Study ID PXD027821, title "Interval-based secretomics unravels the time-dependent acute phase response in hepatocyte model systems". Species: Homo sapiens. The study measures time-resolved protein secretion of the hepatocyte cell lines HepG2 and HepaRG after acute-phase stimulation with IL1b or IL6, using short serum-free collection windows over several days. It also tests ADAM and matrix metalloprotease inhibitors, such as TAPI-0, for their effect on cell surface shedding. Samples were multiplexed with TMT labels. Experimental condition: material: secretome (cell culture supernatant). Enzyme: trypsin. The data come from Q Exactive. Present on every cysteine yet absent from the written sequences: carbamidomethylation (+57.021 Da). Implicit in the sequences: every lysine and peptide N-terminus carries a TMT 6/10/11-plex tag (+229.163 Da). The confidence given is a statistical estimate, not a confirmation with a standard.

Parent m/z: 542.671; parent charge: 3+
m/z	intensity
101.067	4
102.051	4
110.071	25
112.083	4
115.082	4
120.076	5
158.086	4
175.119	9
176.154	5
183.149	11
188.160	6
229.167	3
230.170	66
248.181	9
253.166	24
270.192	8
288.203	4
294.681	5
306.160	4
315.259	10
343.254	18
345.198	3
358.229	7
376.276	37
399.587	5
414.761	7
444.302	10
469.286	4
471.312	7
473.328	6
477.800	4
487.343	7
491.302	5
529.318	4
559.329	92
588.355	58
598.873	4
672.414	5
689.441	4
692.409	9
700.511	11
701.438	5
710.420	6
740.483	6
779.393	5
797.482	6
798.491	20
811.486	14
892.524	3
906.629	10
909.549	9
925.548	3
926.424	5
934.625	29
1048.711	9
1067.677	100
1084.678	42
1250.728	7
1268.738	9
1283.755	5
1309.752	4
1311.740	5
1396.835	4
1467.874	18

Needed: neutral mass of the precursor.
(m/z − 1.00728) × 3 = 1624.991 Da.

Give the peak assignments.
230.170,intact tag
270.192,internal IR
294.681,y3²⁺
315.259,a1
343.254,b1
376.276,y1
414.761,b5²⁺
444.302,b2
469.286,y6-NH3²⁺
477.800,y6²⁺
491.302,y2
559.329,b3
588.355,y3
672.414,b4
701.438,y4
798.491,y5
811.486,b5-NH3
1067.677,y7
1250.728,b9
1283.755,y9

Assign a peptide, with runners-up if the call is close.
#1 LTDIRPIPDK (near certain, 99%)

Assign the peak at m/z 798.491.
Peak at m/z 798.491, assigned y5: the last 5 residues (PIPDK), charge 1+.

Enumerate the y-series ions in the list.
y1, y2, y3, y4, y5, y6, y7 and y9.

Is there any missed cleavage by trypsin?
None present.

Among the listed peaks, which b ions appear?
b1, b2, b3, b4, b5 and b9.